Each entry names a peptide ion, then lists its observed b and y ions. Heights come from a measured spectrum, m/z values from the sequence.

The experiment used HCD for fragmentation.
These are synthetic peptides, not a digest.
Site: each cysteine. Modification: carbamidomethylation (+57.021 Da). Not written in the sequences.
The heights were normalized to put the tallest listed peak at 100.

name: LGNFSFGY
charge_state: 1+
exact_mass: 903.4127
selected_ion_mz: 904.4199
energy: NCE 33
peak,peak_mz,Height,annotation
1,171.113,13,b2+
2,182.081,9,y1+
3,239.103,15,y2+
4,285.156,100,b3+
5,386.171,16,y3+
6,432.224,23,b4+
7,519.256,23,b5+
8,666.325,14,b6+

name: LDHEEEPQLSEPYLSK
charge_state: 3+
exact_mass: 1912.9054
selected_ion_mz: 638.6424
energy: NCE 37
peak,peak_mz,Height,annotation
1,147.113,10,y1+
2,229.118,1,b2+
3,234.145,30,y2+
4,304.176,7,y5++
5,347.229,31,y3+
6,366.177,27,b3+
7,377.156,3,b6++
8,425.682,15,b7++
9,489.712,5,b8++
10,495.220,30,b4+
11,510.292,10,y4+
12,546.254,2,b9++
13,581.311,1,y10++
14,607.345,87,y5+
15,624.262,41,b5+
16,736.388,6,y6+
17,753.305,100,b6+
18,823.420,40,y7+
19,850.358,10,b7+
20,936.504,18,y8+
21,978.416,17,b8+
22,1064.562,2,y9+

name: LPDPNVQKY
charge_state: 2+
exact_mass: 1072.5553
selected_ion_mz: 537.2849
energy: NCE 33
peak,peak_mz,Height,annotation
1,182.081,16,y1+
2,211.144,10,b2+
3,310.176,28,y2+
4,326.171,17,b3+
5,374.703,26,y6++
6,423.224,1,b4+
7,432.217,3,y7++
8,438.235,12,y3+
9,480.743,68,y8++
10,636.335,12,b6+
11,748.399,100,y6+
12,764.394,11,b7+
13,863.426,25,y7+
14,892.489,2,b8+
15,960.479,20,y8+

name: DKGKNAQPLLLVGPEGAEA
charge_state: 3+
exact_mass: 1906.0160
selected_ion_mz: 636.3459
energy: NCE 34
peak,peak_mz,Height,annotation
1,219.098,31,y2+
2,244.129,10,b2+
3,290.135,5,y3+
4,301.151,10,b3+
5,347.156,5,y4+
6,371.696,5,b7++
7,420.222,7,b8++
8,429.246,7,b4+
9,476.764,29,b9++
10,533.306,79,b10++
11,573.251,10,y6+
12,589.848,100,b11++
13,614.326,7,b6+
14,630.273,14,y7+
15,639.382,48,b12++
16,667.893,93,b13++
17,729.341,2,y8+
18,742.384,31,b7+
19,780.941,5,b15++
20,809.452,17,b16++
21,839.437,2,b8+
22,844.970,2,b17++
23,909.491,2,b18++
24,952.521,7,b9+
25,1065.605,14,b10+
26,1178.689,14,b11+
27,1277.758,14,b12+
28,1334.779,7,b13+

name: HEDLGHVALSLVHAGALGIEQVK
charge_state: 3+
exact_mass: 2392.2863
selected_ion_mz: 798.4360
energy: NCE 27
peak,peak_mz,Height,annotation
1,147.113,17,y1+
2,246.181,17,y2+
3,267.109,42,b2+
4,374.240,8,y3+
5,382.136,17,b3+
6,394.688,17,b7++
7,430.206,25,b8++
8,486.749,17,b9++
9,495.220,17,b4+
10,503.282,17,y4+
11,530.265,42,b10++
12,552.241,17,b5+
13,561.817,83,y11++
14,586.807,25,b11++
15,611.351,17,y12++
16,636.341,50,b12++
17,673.388,33,y6+
18,689.300,17,b6+
19,704.870,83,b13++
20,711.409,8,y14++
21,740.389,75,b14++
22,768.900,33,b15++
23,786.472,17,y7+
24,788.369,17,b7+
25,803.470,25,y16++
26,804.418,25,b16++
27,853.004,8,y17++
28,857.509,17,y8+
29,859.406,17,b8+
30,860.960,33,b17++
31,889.471,25,b18++
32,914.531,100,y9+
33,921.533,17,y18++
34,946.013,25,b19++
35,950.044,17,y19++
36,972.490,17,b9+
37,985.568,83,y10+
38,1006.586,17,y20++
39,1010.534,42,b20++
40,1059.522,8,b10+
41,1064.100,58,y21++
42,1074.563,42,b21++
43,1122.627,75,y11+
44,1124.098,17,b22++
45,1128.621,25,y22++
46,1172.606,17,b11+
47,1221.695,17,y12+
48,1271.674,58,b12+
49,1421.811,8,y14+